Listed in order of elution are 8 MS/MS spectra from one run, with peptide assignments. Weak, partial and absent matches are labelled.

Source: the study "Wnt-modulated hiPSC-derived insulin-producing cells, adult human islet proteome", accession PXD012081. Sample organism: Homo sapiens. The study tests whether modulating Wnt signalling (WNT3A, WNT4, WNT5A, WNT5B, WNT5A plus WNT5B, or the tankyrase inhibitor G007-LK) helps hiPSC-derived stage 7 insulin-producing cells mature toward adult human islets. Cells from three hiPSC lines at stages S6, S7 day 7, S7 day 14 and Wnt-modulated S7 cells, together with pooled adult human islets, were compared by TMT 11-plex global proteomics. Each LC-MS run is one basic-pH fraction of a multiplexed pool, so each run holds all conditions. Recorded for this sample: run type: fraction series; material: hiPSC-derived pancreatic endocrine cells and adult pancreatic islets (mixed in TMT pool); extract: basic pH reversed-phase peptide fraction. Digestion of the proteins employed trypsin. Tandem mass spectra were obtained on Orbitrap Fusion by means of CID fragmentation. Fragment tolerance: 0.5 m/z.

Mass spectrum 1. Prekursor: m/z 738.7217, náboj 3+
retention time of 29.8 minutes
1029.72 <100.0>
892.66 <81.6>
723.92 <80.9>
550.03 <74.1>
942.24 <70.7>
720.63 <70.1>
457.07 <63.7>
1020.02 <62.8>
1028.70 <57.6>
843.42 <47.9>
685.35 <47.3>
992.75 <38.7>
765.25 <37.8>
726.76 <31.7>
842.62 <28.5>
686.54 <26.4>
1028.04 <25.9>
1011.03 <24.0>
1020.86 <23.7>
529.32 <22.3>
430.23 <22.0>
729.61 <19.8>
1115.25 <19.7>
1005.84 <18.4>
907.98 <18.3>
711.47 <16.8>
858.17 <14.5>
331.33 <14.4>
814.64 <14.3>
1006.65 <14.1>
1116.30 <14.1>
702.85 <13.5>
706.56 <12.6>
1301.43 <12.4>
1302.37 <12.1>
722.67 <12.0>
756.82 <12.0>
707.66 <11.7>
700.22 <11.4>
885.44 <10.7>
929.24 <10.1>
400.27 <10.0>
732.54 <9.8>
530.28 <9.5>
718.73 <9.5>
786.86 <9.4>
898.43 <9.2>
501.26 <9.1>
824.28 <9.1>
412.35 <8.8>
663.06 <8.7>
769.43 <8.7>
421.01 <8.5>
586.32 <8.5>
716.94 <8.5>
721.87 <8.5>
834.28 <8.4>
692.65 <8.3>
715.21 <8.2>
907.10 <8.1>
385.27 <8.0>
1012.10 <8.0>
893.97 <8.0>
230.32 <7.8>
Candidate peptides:
  (tmt)-TVVGGGSAAGEGEARPSTPQR selected as M+1 (confidence 99%)
Fragment ions:
- b1, 331.33
- y3, 400.27
- b2, 430.23
- y8(2+), 457.07
- y4, 501.26
- b3, 529.32
- b3+i, 530.28
- y10(2+), 550.03
- b4, 586.32
- y6, 685.35
- y6+i, 686.54
- b6, 700.22
- precursor-H2O(3+), 732.54
- b15(2+), 765.25
- b7-H2O, 769.43
- y17(2+), 814.64
- y19(2+), 892.66
- b18-H2O(2+), 898.43
- y20(2+), 942.24
- b20-H2O(2+), 1011.03
- b20(2+), 1020.02
- b13, 1301.43
- b13+i, 1302.37

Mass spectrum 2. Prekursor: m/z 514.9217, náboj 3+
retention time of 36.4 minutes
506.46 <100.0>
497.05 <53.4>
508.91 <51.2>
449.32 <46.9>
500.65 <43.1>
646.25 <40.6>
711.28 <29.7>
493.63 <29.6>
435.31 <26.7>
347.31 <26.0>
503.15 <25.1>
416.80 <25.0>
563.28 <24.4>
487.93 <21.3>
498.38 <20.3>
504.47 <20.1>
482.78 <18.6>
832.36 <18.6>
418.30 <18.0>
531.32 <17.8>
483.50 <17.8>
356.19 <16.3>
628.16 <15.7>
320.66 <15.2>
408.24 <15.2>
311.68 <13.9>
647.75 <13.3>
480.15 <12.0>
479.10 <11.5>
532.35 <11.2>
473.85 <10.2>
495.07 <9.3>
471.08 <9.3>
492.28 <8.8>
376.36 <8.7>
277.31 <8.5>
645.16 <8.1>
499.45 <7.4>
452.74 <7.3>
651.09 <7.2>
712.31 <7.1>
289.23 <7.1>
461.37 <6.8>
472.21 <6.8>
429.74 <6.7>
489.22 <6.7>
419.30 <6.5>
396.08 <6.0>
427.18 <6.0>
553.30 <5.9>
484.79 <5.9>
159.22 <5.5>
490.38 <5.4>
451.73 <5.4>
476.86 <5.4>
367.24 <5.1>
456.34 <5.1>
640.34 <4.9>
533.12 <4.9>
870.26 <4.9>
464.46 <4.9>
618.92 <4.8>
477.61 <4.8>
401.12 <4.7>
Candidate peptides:
  (tmt)-HGESAWN(deam)LENR (confidence 98%)
Fragment ions:
- b3(2+), 277.31
- y2, 289.23
- b4(2+), 320.66
- b5-H2O(2+), 347.31
- b5(2+), 356.19
- b1, 367.24
- y3-NH3, 401.12
- y6(2+), 416.80
- y3, 418.30
- y3+i, 419.30
- b6(2+), 449.32
- b7(2+), 506.46
- precursor-H2O(3+), 508.91
- y4, 531.32
- b3, 553.30
- b8(2+), 563.28
- b4, 640.34
- y5, 646.25
- b5, 711.28
- b5+i, 712.31
- y6, 832.36

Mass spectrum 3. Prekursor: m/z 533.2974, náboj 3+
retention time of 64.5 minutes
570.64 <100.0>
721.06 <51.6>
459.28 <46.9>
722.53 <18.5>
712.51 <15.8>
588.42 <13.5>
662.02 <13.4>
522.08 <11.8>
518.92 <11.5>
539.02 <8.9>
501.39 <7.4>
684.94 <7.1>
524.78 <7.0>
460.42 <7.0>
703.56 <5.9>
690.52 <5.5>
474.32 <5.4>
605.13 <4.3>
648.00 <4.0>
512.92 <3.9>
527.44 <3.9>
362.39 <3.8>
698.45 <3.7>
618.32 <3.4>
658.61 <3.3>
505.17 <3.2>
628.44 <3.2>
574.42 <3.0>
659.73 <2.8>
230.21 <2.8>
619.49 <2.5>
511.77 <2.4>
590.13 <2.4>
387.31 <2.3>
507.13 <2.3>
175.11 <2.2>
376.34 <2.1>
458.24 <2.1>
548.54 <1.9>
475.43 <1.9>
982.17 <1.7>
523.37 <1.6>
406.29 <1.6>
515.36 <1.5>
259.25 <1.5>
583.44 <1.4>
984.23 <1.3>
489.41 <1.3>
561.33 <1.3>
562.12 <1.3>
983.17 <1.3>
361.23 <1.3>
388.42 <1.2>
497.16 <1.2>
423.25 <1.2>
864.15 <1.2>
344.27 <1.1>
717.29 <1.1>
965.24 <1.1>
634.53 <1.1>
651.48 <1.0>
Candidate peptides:
  (tmt)-GGN(deam)MK(tmt)EVFTR (confidence 98%)
Fragment ions:
- y1, 175.11
- b3, 459.28
- b3+i, 460.42
- b5(2+), 474.32
- y4, 522.08
- precursor-H2O(3+), 527.44
- b6(2+), 539.02
- y7(2+), 570.64
- b7(2+), 588.42
- b4, 590.13
- b8(2+), 662.02
- b9(2+), 712.51

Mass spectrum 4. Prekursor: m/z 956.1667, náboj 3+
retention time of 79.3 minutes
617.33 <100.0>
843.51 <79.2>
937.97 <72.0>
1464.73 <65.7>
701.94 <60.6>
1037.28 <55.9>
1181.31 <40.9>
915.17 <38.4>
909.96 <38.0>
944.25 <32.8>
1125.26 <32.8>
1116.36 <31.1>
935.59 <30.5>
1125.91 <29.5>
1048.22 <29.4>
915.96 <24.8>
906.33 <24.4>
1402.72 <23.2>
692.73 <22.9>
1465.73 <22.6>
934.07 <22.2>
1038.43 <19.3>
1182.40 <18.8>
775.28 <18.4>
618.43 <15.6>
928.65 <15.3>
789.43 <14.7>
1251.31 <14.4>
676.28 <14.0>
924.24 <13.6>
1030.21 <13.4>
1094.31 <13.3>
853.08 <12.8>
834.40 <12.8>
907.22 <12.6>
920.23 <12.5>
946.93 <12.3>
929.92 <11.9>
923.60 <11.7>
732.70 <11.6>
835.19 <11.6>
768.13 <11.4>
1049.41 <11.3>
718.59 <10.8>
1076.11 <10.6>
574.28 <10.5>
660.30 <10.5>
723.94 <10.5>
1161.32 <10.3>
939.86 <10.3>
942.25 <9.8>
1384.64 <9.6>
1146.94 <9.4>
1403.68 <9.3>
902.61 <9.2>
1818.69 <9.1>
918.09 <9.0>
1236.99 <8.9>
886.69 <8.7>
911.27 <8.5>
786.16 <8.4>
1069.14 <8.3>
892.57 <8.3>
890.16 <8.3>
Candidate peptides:
  (tmt)-GETGPP(ox)GPVGSP(ox)GLP(ox)GAIGTDGTP(ox)GAK(tmt) (confidence 35%)
Fragment ions:
- b4, 574.28
- y4, 617.33
- y4+i, 618.43
- b13(2+), 676.28
- y13(2+), 701.94
- b14-H2O(2+), 723.94
- b14(2+), 732.70
- y6, 775.28
- b15(2+), 789.43
- y16-H2O(2+), 834.40
- y16(2+), 843.51
- y17(2+), 886.69
- y7, 890.16
- b18(2+), 909.96
- y18(2+), 915.17
- b8-H2O, 920.23
- b9, 1037.28
- b9+i, 1038.43
- y9, 1048.22
- y9+i, 1049.41
- b10, 1094.31
- b23-H2O(2+), 1116.36
- b23(2+), 1125.26
- y23(2+), 1146.94
- y10, 1161.32
- b11, 1181.31
- b11+i, 1182.40
- b26-H2O(2+), 1236.99
- y13, 1402.72
- y13+i, 1403.68
- b14, 1464.73
- b14+i, 1465.73
- b18, 1818.69

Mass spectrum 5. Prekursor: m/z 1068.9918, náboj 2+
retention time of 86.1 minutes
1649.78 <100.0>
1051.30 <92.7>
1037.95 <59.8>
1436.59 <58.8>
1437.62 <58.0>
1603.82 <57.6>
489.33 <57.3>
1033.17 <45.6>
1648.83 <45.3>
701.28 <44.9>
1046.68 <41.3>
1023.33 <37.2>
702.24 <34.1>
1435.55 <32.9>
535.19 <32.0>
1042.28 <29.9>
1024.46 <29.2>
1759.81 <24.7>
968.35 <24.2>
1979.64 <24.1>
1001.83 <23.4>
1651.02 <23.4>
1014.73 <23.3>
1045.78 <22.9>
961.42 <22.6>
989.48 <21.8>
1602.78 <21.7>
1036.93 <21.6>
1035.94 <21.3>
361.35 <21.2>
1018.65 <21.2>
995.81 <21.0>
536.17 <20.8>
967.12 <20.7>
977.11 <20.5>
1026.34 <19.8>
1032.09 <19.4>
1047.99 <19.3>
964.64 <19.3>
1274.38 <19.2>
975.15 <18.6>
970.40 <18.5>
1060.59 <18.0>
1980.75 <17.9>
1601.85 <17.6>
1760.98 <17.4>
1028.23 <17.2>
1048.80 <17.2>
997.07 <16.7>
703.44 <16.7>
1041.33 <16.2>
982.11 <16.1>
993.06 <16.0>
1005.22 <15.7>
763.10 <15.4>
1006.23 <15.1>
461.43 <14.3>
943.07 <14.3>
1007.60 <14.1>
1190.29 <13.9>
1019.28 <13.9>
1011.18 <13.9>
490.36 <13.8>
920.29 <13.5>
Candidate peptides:
  (tmt)-MQPDC(cam)SNPLTLDEC(cam)AR selected as M+1 (confidence 25%)
  (tmt)-MQPDC(cam)SN(deam)PLTLDEC(cam)AR (confidence 25%)
Fragment ions, taking the likeliest candidate:
- b1, 361.35
- b2 or y8(2+), 489.33
- y4, 535.19
- b4, 701.28
- y6, 763.10
- a6, 920.29
- y12, 1435.55
- b12, 1601.85
- b12+i, 1602.78

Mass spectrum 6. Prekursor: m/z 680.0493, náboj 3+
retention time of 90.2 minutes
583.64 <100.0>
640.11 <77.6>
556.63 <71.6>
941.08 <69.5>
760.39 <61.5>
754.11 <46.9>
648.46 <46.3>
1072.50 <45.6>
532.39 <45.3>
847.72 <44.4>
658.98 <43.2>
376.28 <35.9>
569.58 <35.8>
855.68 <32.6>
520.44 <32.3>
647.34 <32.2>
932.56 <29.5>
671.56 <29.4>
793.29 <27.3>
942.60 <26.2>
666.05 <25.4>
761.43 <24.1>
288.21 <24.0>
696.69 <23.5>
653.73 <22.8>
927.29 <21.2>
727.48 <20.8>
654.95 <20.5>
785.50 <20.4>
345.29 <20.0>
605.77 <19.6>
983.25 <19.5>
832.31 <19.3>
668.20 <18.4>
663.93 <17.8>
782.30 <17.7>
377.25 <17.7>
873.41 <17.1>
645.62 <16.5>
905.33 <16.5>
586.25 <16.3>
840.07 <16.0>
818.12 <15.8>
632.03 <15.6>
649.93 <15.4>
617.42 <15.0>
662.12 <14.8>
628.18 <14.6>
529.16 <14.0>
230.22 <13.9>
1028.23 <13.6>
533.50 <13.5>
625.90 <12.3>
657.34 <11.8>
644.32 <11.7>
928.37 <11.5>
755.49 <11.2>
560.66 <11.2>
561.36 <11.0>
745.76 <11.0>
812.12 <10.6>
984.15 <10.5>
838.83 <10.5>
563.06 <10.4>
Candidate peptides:
  (tmt)-N(deam)ALQQENHIIDGVK(tmt) (confidence 98%)
Fragment ions:
- b1, 345.29
- y1, 376.28
- b3, 529.16
- y3, 532.39
- y3+i, 533.50
- y8(2+), 563.06
- b8(2+), 583.64
- b9(2+), 640.11
- y4, 647.34
- b4, 657.34
- b10(2+), 696.69
- b11(2+), 754.11
- y11(2+), 755.49
- y5, 760.39
- y5+i, 761.43
- b12(2+), 782.30
- b5, 785.50
- y12(2+), 812.12
- b13(2+), 832.31
- y13(2+), 847.72
- y6, 873.41

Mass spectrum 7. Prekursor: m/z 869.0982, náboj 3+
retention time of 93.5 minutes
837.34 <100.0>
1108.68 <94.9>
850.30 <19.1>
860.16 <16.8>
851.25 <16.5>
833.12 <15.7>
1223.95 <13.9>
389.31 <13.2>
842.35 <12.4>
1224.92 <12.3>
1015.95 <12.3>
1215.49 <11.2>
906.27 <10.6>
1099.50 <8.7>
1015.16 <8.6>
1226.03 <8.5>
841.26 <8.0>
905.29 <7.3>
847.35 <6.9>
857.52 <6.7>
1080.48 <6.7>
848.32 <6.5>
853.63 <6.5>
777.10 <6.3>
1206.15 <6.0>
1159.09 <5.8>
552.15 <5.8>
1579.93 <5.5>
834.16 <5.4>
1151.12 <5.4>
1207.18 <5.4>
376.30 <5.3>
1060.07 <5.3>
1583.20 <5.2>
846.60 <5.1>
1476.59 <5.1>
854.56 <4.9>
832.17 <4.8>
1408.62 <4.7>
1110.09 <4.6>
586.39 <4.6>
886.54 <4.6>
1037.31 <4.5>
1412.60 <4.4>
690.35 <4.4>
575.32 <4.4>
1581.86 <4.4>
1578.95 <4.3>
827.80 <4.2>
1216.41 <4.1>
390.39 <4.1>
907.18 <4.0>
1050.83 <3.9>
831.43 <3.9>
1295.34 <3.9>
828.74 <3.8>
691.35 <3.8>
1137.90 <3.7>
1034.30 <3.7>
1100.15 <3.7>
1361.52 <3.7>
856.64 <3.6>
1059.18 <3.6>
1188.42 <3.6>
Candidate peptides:
  (tmt)-SQSSSAEQSFLFSREEADTLR selected as M+1 (confidence 99%)
Fragment ions:
- y3 or b6(2+), 389.31
- y5, 575.32
- y7, 833.12
- y7+i, 834.16
- y14(2+), 850.30
- b14(2+), 886.54
- b7, 906.27
- b7+i, 907.18
- b16(2+), 1015.95
- b8, 1034.30
- b17(2+), 1050.83
- y19(2+), 1080.48
- b18-H2O(2+), 1099.50
- b18(2+), 1108.68
- b19(2+), 1159.09
- b20(2+), 1215.49

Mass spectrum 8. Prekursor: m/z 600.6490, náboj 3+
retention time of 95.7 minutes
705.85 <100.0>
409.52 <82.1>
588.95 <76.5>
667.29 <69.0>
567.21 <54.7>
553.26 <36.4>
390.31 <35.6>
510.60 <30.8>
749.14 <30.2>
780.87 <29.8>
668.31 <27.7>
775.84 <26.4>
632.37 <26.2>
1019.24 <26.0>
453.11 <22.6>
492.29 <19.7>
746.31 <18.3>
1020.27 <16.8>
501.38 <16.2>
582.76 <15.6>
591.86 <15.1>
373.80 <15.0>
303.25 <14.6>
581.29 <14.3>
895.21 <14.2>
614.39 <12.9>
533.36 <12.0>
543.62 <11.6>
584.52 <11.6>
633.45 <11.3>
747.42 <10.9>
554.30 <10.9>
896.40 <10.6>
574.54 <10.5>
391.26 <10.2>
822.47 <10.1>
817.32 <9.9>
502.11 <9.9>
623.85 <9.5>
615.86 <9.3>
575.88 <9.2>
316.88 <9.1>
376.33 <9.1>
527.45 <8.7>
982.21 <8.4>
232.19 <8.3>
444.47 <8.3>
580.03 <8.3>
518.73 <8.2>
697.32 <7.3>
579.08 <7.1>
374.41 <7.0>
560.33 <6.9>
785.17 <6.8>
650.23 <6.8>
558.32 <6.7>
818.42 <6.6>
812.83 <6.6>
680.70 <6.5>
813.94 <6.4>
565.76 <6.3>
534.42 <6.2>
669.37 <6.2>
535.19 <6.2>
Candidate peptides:
  (tmt)-FVGVNASDINYSAGR selected as M+1 (confidence 99%)
Fragment ions:
- y2, 232.19
- y3, 303.25
- y4, 390.31
- y4+i, 391.26
- b6(2+), 409.52
- b7(2+), 453.11
- b8-H2O(2+), 501.38
- b8(2+), 510.60
- y10(2+), 527.45
- b3, 533.36
- y5, 553.26
- y5+i, 554.30
- b9(2+), 567.21
- y11(2+), 584.52
- b4-H2O, 614.39
- b10(2+), 623.85
- b4, 632.37
- b4+i, 633.45
- y6-NH3, 650.23
- y6, 667.29
- y6+i, 668.31
- b11(2+), 705.85
- b5, 746.31
- b5+i, 747.42
- b12(2+), 749.14
- b14(2+), 812.83
- b6, 817.32
- b6+i, 818.42
- y8, 895.21